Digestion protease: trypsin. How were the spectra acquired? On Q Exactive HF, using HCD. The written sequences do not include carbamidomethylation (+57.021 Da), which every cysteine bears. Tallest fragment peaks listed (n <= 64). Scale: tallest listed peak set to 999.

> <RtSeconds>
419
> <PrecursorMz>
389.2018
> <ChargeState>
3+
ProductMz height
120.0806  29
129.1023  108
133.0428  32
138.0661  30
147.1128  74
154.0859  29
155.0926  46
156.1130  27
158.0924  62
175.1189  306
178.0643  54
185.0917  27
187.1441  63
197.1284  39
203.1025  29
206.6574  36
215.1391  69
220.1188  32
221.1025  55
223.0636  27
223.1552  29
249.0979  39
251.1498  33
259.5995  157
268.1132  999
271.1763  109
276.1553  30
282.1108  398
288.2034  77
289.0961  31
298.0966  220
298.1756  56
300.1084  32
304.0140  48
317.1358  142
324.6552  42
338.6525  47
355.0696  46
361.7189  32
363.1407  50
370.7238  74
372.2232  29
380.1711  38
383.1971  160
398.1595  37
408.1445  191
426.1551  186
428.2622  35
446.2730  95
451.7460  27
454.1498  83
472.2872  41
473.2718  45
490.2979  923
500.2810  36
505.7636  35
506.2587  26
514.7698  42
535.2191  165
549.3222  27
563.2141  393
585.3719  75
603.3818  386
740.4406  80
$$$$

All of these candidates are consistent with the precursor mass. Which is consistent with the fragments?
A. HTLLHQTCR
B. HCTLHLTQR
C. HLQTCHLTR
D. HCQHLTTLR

D, HCQHLTTLR.

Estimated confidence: very strong
Peak annotations: C(cam) immonium (133.0428), y1-NH3 (158.0924), y1 (175.1189), internal TT-H2O (185.0917), internal LT-CO (187.1441), internal LT-H2O (197.1284), internal TT (203.1025), internal LT (215.1391), internal HL-CO (223.1552), internal HL (251.1498), y2-NH3 (271.1763), b4++ (282.1108), y2 (288.2034), internal CQ (289.0961), b2 (298.0966), b5++ (338.6525), y6-H2O++ (361.7189), y6++ (370.7238), y3-NH3 (372.2232), b6-H2O++ (380.1711), precursor-H2O+++ (383.1971), a3 (398.1595), b3-H2O (408.1445), b3 (426.1551), y4-H2O (472.2872), y4-NH3 (473.2718), y4 (490.2979), y8-H2O++ (505.7636), y8-NH3++ (506.2587), y8++ (514.7698), a4 (535.2191), b4 (563.2141), y5-H2O (585.3719), y5 (603.3818), y6 (740.4406)